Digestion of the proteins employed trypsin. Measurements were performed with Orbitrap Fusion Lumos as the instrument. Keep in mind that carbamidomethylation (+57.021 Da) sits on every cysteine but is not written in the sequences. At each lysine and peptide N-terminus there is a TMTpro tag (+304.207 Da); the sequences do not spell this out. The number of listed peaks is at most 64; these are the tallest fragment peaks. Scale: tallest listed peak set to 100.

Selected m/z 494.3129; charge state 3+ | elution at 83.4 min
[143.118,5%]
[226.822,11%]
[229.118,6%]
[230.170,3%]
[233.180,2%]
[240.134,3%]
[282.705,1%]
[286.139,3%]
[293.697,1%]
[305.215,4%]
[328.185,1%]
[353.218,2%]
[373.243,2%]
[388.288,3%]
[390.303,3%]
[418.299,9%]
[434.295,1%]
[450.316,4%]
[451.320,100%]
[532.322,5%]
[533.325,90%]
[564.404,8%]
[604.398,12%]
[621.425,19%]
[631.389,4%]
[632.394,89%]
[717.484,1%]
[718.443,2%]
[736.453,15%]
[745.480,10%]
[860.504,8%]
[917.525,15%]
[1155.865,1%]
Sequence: LDVLDGLK, 99%
Mods: only the fixed ones
Mass error: +0.7 ppm
Explained intensity: 91%
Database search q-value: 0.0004
Observed mass: 1479.917 Da
Order not fixed by the main ion series: none
Assigned peaks:
ion	m/z
y1 +K	451.320
y2 +L	564.404
y2^2+	282.705
y3 +G	621.425
y4 +D	736.453
y7^2+ +DVL	532.322
b1 +L	418.299
b2 +D	533.325
b3 +V	632.394
b4 +L	745.480
b5 +D	860.504
b6 +G	917.525
y1-17	434.295
y4-18	718.443
a1	390.303
a3	604.398
a4	717.484
internal LD	229.118
internal LDG	286.139
internal DVL	328.185
cleaved tag	305.215